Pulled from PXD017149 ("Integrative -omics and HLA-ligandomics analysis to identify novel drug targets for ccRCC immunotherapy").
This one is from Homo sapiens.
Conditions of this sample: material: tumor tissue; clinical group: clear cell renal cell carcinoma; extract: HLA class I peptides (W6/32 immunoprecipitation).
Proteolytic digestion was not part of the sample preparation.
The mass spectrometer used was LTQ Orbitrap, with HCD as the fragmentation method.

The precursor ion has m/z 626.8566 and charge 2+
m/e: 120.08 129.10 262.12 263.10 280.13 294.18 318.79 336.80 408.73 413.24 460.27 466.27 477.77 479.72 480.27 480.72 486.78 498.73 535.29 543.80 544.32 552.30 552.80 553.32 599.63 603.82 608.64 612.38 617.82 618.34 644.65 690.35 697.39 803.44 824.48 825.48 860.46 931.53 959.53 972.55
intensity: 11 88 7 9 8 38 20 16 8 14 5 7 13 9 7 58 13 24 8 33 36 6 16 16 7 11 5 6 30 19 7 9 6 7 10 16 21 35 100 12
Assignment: KRFEELGVKF (confidence 99%)
PTMs: none | Elemental formula: C59H93N15O15 | Mass error: +0.9 ppm | Backbone bonds with an ion: 5 of 9 | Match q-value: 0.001
Assignments:
120.08 F immonium
294.18 y2
480.27 b8²⁺
544.32 b9²⁺
618.34 parent-NH3²⁺
690.35 b5
803.44 b6
860.46 b7
931.53 a8
959.53 b8